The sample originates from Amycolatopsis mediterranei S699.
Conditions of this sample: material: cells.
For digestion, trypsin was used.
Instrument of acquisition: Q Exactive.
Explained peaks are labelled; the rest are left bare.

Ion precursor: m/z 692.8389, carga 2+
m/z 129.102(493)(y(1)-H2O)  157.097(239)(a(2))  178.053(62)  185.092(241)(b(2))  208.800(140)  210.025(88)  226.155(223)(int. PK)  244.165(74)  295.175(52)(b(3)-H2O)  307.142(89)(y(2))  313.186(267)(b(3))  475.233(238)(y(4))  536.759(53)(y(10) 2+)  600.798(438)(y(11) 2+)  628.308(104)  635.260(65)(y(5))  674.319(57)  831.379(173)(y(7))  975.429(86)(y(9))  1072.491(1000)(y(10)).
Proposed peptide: SPKPGSPVC[Carbamidomethyl]PAC[Carbamidomethyl]K
Reliability: 99%
Modifications: carbamidomethylation on C9 and carbamidomethylation on C12; Formula: C58H97N17O18S2; Monoisotopic mass: 1383.6639 Da; Source protein: DUF3039 domain-containing protein (RAM_13095, A0A9R0U7U6); Residues whose order the peaks leave open: S1-P2, G5-S6, P7-V8, P10-A11, C12-K13